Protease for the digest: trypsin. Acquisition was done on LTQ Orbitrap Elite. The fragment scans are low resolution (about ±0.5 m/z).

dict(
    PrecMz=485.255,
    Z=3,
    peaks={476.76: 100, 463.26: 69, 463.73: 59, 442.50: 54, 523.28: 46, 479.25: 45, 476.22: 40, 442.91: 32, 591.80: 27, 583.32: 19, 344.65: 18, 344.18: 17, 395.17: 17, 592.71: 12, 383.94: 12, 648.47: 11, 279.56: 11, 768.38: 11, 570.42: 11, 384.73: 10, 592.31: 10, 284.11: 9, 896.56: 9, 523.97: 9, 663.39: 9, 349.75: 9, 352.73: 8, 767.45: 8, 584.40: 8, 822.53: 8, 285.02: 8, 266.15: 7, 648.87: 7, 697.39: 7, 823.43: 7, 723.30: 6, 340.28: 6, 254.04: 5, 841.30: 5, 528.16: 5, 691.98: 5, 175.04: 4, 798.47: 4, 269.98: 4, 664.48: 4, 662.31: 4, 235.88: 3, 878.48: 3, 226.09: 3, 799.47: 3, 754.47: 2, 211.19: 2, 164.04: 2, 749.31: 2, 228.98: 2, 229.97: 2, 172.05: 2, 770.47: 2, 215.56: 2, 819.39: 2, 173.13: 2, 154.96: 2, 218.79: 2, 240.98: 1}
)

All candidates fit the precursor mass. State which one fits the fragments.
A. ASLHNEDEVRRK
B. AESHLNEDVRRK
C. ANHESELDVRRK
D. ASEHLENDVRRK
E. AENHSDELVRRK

Choice A, ASLHNEDEVRRK. The b and y ion matches total 10 for A, 5 for B, 5 for C, 6 for D and 6 for E.

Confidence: 0.98
Peak annotations: y5 2+ = 344.18, y9 3+ = 395.17, prec-H2O 3+ = 479.25, b5 or y8 2+ = 523.28, y9 2+ = 591.80, y10 2+ = 648.47, y11 2+ = 691.98, b7-H2O = 749.31, b7 = 767.45, b8 = 896.56